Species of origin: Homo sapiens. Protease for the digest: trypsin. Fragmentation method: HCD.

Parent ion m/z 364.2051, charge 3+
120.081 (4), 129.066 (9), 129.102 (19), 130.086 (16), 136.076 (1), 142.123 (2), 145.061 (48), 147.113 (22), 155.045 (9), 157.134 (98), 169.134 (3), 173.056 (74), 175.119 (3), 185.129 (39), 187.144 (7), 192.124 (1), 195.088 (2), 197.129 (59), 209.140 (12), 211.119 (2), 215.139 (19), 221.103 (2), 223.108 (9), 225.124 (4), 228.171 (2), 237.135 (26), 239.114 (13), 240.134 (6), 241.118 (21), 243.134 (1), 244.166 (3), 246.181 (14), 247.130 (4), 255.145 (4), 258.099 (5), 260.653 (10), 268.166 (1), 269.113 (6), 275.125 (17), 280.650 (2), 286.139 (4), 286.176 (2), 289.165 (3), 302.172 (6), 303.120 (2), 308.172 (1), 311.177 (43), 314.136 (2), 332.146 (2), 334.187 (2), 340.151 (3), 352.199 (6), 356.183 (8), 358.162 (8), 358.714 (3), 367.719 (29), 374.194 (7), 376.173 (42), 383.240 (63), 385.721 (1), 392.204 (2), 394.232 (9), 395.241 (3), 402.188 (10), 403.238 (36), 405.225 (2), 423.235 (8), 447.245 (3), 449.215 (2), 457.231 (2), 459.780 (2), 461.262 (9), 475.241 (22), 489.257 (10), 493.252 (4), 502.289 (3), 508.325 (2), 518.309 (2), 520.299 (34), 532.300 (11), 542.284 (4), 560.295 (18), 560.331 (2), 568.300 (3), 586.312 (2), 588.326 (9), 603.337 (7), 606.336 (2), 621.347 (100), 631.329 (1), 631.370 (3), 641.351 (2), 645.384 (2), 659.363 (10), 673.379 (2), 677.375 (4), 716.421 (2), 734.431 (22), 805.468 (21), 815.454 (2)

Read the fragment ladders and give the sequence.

Precursor m/z 364.2051, charge 3+, neutral mass 1089.593 Da.

Starting from water plus a proton (19.018), the y series reads from the C-terminus:
y1 147.113: +128.095 = K
y2 246.181: +99.068 = V
y3 383.240: +137.059 = H
y4 520.299: +137.059 = H
y5 621.347: +101.048 = T
y6 734.431: +113.084 = L/I
y7 805.468: +71.037 = A
The whole peptide (MH+) lies 285.13 above the last y ion, matching a gap (could be E + R, or V + W, in either order)

b ladder (N-terminus first), start = proton (1.007):
b ion 173.056: +172.049 = a gap (could be D + G, in either order)
b ion 286.139: +113.083 = L/I

Together the steps give [172.049]LALTHHVK, with each open stretch written as its mass. L stands for leucine or isoleucine, which have the same mass.

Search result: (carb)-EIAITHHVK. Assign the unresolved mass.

172.049 = (carb)-E (calculated 172.048)
Whole peptide: calculated 1089.593 Da, measured 1089.593.

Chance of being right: 99%
Assigned peaks: y1 at 147.113; y2 at 246.181; y3 at 383.240; y3^2+ at 192.124; y4 at 520.299; y4^2+ at 260.653; y5 at 621.347; y5^2+ at 311.177; y6 at 734.431; y6^2+ at 367.719; y7 at 805.468; y7^2+ at 403.238; y8^2+ at 459.780; b1 at 173.056; b2 at 286.139; y1-H2O at 129.102; y1-NH3 at 130.086; y2-H2O at 228.171; y4-H2O at 502.289; y5-H2O at 603.337; y5-H2O^2+ at 302.172; y6-H2O at 716.421; y6-H2O^2+ at 358.714; y7-H2O^2+ at 394.232; a1 at 145.061; internal IA-CO at 157.134; internal IA at 185.129; internal IT-CO at 187.144; internal IT-H2O at 197.129; internal HV-CO at 209.140; internal TH-CO at 211.119; internal IT at 215.139; internal TH-H2O at 221.103; internal HV at 237.135; internal TH at 239.114; internal HH-CO at 247.130; internal AIT-H2O at 268.166; internal HH at 275.125; internal AIT at 286.176; internal ITH-H2O at 334.187; internal ITH at 352.199; internal THH-H2O at 358.162; internal HHV at 374.194; internal THH at 376.173; internal AITH at 423.235; internal THHV at 475.241; internal ITHH at 489.257